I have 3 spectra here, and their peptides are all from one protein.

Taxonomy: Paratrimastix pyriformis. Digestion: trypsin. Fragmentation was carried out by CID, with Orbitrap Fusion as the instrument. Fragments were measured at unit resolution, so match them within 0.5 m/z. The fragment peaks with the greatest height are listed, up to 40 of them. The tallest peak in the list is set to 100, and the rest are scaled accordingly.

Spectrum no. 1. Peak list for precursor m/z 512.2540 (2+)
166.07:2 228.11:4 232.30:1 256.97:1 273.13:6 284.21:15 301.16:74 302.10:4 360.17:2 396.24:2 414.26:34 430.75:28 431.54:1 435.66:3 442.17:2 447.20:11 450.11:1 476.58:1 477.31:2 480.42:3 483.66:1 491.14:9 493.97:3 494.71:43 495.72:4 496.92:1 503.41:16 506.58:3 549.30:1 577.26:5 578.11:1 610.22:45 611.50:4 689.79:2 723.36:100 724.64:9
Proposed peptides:
- YHLYSQGR: 99%
Annotation:
m/z 273.13: a(2)
m/z 301.16: b(2)
m/z 360.17: y(3)
m/z 414.26: b(3)
m/z 430.75: y(7)^2
m/z 447.20: y(4)
m/z 503.41: prec-H2O^2
m/z 577.26: b(4)
m/z 578.11: b(4) M+1
m/z 610.22: y(5)
m/z 723.36: y(6)

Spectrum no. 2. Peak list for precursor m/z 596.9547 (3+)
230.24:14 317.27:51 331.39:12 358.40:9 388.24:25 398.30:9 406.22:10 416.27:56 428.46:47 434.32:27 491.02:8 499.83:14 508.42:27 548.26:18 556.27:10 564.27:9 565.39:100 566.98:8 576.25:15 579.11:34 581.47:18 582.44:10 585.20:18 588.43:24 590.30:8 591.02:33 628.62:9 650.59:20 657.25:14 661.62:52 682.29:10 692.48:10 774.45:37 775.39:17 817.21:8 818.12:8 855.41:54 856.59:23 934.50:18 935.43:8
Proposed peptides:
- [TMT6plex]-TC[Carbamidomethyl]GLLC[Carbamidomethyl]PTNHAC[Carbamidomethyl]R: 99%
Annotation:
m/z 331.39: b(4)^2 or b(1)
m/z 388.24: y(3)-H2O
m/z 406.22: y(3)
m/z 428.46: y(7)^2
m/z 508.42: y(8)^2
m/z 548.26: b(3)
m/z 566.98: b(8)^2
m/z 591.02: prec-H2O^3
m/z 657.25: y(5)
m/z 692.48: b(10)^2
m/z 774.45: b(5)
m/z 775.39: b(5) M+1
m/z 855.41: y(7)
m/z 856.59: y(7) M+1
m/z 934.50: b(6)
m/z 935.43: b(6) M+1

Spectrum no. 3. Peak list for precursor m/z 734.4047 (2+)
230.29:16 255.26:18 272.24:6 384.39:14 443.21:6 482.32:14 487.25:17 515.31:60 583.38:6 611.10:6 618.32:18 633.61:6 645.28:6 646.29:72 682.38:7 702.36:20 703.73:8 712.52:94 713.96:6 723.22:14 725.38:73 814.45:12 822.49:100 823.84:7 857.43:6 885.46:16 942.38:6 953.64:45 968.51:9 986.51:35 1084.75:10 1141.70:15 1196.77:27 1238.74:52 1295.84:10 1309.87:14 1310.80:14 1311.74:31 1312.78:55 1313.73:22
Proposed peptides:
- [TMT6plex]-PGMMPAATPLPR: 99%
Annotation:
m/z 255.26: y(2)-NH3
m/z 272.24: y(2)
m/z 384.39: b(2)
m/z 482.32: y(4)
m/z 487.25: a(3)
m/z 515.31: b(3)
m/z 583.38: y(5)
m/z 618.32: a(4)
m/z 646.29: b(4)
m/z 814.45: b(6)
m/z 822.49: y(8)
m/z 857.43: a(7)
m/z 885.46: b(7)
m/z 953.64: y(9)
m/z 968.51: b(8)-H2O
m/z 986.51: b(8)
m/z 1084.75: y(10)
m/z 1141.70: y(11)
m/z 1196.77: b(10)

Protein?
dihydropyrimidine dehydrogenase (NADP(+)) (PAPYR_2780, A0ABQ8UP25).

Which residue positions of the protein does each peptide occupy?
TCGLLCPTNHACR (124-136), PGMMPAATPLPR (313-324), YHLYSQGR (852-859).

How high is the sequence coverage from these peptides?
3% of the sequence (33 out of 1051 residues).